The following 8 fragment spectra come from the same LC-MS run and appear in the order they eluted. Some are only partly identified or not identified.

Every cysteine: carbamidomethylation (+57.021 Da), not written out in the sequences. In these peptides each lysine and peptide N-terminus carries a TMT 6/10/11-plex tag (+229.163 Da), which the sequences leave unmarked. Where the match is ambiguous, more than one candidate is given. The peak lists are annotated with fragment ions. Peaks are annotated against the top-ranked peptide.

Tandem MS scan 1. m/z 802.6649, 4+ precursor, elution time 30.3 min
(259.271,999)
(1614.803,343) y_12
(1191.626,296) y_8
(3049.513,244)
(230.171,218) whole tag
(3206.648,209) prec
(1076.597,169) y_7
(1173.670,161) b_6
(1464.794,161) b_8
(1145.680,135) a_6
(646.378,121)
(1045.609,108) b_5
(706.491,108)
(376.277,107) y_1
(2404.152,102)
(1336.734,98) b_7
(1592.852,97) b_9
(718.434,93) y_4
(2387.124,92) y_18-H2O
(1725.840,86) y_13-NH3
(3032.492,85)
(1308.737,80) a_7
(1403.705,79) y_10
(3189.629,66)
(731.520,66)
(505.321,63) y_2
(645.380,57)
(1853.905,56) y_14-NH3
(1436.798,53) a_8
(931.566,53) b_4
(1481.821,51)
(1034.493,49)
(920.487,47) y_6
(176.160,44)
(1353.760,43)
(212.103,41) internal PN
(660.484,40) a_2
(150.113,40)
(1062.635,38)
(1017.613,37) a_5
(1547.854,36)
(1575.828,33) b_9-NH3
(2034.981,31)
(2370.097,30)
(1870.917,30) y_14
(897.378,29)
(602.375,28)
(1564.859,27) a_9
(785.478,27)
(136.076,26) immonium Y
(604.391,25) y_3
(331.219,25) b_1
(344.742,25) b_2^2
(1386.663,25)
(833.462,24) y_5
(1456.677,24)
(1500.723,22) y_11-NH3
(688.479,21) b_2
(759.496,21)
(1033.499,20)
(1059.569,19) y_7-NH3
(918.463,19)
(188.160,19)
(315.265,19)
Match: TKNQ[Deamidated]NQYQQPNPDDRSDNVEK via the M+1 peak - 0.90

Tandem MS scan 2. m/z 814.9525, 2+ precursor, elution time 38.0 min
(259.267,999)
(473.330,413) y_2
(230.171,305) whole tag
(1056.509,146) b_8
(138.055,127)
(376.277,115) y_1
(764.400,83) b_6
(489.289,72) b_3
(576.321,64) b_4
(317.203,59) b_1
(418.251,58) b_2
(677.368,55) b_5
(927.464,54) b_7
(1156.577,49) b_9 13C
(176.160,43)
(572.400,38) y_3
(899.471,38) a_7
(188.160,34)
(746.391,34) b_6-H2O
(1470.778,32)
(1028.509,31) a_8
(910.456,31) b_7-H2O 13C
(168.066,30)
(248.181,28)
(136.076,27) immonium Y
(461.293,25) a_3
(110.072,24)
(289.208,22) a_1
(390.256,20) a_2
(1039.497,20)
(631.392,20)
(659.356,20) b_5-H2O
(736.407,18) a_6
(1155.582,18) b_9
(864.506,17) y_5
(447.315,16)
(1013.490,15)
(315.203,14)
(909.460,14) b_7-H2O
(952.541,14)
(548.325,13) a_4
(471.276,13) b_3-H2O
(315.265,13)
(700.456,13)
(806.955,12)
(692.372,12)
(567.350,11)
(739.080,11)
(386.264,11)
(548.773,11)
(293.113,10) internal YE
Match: STASTSYEVPK via the M+1 peak - 0.99

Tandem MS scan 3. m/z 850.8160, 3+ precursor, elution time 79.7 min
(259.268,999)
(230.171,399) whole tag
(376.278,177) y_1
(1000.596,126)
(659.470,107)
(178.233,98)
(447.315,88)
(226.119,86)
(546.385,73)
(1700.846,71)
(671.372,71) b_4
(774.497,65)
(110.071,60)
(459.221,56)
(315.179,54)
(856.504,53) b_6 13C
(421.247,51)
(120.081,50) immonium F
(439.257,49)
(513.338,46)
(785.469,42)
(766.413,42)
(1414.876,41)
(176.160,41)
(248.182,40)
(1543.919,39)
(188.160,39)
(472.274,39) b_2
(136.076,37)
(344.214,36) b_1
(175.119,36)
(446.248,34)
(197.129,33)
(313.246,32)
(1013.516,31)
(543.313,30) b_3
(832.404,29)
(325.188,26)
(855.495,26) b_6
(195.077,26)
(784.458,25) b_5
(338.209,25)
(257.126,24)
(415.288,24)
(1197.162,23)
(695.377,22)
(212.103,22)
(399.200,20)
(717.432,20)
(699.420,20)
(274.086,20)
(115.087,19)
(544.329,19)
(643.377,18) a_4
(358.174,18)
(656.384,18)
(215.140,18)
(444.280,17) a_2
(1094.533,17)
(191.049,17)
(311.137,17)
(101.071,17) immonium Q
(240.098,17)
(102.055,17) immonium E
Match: NQAQLAFDAGEEELAKK via the M+1 peak - 0.80 or another sequence or form - 0.20

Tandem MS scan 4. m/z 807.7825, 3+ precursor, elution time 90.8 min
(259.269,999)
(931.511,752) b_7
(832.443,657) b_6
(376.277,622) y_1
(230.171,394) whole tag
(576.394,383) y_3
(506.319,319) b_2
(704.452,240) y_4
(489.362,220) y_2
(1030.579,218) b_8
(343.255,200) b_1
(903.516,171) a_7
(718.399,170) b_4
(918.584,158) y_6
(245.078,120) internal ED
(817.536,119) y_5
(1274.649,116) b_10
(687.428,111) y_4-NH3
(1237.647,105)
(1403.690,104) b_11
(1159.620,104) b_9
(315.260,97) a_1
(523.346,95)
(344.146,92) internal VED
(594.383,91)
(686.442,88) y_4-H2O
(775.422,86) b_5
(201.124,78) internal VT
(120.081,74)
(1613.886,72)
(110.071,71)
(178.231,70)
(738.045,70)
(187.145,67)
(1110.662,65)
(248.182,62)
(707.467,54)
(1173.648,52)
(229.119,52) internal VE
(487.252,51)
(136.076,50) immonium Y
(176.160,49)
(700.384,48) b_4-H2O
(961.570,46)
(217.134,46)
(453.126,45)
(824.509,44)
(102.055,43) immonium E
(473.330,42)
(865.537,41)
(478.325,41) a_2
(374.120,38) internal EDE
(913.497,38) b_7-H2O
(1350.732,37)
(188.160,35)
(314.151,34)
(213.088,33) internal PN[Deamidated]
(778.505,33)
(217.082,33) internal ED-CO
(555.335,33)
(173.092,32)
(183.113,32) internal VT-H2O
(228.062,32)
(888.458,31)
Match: LYPN[Deamidated]GGVVEDEVTLQSIK via the M+1 peak - 0.90

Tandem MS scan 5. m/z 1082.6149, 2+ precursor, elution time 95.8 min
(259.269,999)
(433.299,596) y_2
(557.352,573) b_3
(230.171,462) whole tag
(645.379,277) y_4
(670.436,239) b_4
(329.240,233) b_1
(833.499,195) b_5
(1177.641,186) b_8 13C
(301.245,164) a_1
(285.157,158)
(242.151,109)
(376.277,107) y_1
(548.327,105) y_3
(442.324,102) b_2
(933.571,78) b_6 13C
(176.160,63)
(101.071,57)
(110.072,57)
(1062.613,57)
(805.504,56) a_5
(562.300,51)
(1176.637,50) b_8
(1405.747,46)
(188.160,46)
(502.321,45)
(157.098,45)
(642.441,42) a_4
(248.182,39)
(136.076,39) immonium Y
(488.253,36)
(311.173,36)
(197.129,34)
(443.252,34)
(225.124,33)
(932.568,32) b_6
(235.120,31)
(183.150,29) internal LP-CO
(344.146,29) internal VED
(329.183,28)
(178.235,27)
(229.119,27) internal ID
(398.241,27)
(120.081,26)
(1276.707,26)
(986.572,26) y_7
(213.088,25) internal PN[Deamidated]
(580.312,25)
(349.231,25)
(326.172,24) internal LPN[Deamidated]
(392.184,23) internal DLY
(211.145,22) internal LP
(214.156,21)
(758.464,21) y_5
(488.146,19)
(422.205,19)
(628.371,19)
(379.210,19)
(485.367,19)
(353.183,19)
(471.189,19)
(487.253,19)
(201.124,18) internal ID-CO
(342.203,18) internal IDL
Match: VIDLYVEDVELPN[Deamidated]GK via the M+2 peak - 0.90

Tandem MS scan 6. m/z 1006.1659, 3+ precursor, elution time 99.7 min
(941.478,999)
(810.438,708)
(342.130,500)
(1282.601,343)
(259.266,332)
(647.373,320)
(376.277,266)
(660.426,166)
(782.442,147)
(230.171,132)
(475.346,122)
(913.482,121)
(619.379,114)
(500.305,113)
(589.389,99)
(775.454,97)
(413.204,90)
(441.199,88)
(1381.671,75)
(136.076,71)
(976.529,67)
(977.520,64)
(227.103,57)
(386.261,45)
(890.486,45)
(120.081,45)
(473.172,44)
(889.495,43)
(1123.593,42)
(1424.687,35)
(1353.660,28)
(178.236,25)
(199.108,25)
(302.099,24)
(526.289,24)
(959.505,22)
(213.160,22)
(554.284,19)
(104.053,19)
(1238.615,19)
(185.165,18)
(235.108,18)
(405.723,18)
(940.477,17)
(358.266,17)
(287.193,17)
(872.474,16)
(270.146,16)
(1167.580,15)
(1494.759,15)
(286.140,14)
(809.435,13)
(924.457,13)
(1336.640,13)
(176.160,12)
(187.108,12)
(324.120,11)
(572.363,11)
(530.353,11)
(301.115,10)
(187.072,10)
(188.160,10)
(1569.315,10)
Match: not identified

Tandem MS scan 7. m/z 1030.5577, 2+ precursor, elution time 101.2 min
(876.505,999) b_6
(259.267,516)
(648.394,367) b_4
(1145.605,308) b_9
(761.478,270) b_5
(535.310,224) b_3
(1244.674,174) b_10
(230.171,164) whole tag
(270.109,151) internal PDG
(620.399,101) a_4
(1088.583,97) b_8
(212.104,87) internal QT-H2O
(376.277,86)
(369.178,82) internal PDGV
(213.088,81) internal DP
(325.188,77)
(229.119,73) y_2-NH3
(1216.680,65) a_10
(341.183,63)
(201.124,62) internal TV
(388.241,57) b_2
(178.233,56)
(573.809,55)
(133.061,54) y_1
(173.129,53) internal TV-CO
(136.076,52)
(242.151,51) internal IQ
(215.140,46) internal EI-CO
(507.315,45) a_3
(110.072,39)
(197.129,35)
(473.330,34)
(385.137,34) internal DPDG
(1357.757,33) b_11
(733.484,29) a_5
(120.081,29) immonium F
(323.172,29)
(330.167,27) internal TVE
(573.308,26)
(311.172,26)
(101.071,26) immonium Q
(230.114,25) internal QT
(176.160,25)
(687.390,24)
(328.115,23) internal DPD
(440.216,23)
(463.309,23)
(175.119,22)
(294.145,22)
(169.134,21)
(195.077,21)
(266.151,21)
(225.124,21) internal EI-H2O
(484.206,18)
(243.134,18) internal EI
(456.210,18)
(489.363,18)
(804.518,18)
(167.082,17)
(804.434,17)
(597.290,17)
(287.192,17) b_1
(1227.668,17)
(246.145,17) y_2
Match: GTFIIDPDGVIQTVEIN - 0.99

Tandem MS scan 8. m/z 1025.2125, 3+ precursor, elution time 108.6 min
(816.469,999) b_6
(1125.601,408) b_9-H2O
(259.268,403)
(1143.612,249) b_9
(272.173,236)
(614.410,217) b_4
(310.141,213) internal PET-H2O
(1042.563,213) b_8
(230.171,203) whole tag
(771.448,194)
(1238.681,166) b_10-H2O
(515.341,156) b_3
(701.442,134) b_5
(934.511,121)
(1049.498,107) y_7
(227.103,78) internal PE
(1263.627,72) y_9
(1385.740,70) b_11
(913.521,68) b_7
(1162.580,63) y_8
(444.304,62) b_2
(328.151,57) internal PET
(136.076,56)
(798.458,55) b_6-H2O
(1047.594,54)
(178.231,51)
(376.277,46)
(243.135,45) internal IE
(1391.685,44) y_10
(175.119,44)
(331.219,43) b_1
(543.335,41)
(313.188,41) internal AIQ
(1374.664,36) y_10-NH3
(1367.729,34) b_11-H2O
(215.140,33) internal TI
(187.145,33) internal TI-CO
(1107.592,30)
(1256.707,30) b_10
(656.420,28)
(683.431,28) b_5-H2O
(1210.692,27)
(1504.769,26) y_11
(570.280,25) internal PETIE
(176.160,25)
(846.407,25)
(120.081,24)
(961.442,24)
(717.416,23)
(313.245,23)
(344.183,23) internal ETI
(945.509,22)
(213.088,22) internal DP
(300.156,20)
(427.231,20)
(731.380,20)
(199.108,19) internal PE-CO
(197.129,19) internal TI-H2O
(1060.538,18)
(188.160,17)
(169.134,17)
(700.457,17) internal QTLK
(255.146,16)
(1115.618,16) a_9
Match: TIAVSDPETIELAIQTLKEENDN[Deamidated]A - 0.55 or TIAVSDPETIELAIQTLKEEN[Deamidated]DNA - 0.40
Same sequence; the site is what is uncertain.

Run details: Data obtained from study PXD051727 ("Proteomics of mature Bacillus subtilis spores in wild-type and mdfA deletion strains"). The sample originates from Bacillus subtilis PY79. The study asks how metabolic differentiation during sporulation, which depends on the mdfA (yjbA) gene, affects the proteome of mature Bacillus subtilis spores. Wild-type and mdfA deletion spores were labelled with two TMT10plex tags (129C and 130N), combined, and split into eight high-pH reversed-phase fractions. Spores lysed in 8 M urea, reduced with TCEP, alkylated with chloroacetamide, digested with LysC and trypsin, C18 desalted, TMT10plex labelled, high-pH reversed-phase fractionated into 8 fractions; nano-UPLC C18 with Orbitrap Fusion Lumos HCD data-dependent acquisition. Experimental condition: strain: PY79; material: mature spores; extract: high pH reversed-phase peptide fraction; fraction: 3. Proteins were cut into peptides with trypsin.